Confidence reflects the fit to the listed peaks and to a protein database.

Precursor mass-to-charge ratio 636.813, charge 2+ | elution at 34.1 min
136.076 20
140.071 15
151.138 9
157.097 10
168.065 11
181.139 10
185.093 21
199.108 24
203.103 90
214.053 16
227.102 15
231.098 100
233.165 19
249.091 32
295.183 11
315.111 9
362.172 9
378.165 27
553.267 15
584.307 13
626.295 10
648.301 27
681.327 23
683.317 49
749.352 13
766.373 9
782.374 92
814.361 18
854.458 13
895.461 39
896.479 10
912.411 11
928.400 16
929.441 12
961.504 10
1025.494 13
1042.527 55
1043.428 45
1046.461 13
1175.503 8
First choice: TEFITQEENR(+6)
Confidence: 0.99
PTMs: a heavy SILAC label on R10
Formula: C47[13C]6H83N15O21
Matched intensity: 49%
Bonds covered: 7 of 9
Protein match: Protein DBF4 homolog A (DBF4, Q9UBU7)
Order not fixed by the main ion series: T1-E2
Annotated peaks:
136.076 20 ?
140.071 15 ?
151.138 9 ?
157.097 10 ?
168.065 11 ?
181.139 10 y1
185.093 21 ?
199.108 24 ?
203.103 90 a2
214.053 16 ?
227.102 15 ?
231.098 100 b2
233.165 19 ?
249.091 32 ?
295.183 11 y2
315.111 9 ?
362.172 9 ?
378.165 27 b3
553.267 15 y4
584.307 13 ?
626.295 10 ?
648.301 27 ?
681.327 23 y5
683.317 49 ?
749.352 13 ?
766.373 9 ?
782.374 92 y6
814.361 18 ?
854.458 13 ?
895.461 39 y7
896.479 10 ?
912.411 11 ?
928.400 16 ?
929.441 12 ?
961.504 10 ?
1025.494 13 y8-NH3
1042.527 55 y8
1043.428 45 ?
1046.461 13 ?
1175.503 8 ?

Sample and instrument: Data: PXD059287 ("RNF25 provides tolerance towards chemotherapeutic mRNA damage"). Species of origin: Homo sapiens. Recorded for this sample: strain: HAP1; material: cells; dose: 5 µM; time: 4 hours; extract: diGly (ubiquitin remnant) peptide enrichment. Proteins were proteolysed with trypsin. MS/MS on Q Exactive Plus, fragmentation by HCD.